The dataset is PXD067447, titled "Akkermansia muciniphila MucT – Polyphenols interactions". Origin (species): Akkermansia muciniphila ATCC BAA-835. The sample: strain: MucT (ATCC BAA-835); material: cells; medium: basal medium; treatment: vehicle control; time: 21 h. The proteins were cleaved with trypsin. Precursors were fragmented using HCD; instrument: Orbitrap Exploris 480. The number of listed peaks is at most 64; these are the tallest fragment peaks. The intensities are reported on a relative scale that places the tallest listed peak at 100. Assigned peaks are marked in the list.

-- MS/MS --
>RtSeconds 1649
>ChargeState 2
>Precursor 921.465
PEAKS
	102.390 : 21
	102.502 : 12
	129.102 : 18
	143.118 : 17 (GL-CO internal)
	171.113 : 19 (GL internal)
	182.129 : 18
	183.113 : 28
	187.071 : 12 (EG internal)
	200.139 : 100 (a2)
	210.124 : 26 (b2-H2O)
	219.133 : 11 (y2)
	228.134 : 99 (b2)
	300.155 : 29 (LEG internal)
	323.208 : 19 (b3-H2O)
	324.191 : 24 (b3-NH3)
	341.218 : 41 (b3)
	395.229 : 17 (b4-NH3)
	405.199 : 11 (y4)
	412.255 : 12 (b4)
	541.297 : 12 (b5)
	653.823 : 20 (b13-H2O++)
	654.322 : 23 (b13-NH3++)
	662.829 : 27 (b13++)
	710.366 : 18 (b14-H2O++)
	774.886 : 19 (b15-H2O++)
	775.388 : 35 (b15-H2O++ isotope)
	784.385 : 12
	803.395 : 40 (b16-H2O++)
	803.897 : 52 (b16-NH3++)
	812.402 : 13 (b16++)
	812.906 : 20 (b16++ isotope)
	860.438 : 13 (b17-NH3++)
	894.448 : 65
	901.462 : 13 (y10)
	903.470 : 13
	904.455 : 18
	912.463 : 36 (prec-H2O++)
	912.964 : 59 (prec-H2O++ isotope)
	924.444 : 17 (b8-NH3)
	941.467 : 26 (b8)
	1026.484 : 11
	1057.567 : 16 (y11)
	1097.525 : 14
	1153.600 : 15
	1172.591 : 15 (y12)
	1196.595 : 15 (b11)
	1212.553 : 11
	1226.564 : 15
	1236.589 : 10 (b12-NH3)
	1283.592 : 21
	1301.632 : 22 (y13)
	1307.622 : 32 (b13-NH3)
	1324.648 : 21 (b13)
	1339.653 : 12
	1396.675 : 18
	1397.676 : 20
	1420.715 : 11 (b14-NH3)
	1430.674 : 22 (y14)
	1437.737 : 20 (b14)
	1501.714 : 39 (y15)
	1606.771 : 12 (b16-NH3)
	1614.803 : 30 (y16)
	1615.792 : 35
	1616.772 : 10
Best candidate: QVIAEEDRPSAGALEGLS, secure
Mods: none; Calculated monoisotopic mass: 1840.9167 Da; Cleavages seen: 11 of 17; Protein match: Ribonuclease PH (rph, B2UNC2); Observed mass: 1840.915 Da; Order taken from the database: Q1-V2, P9-A11, G12-A13, E15-G16, L17-S18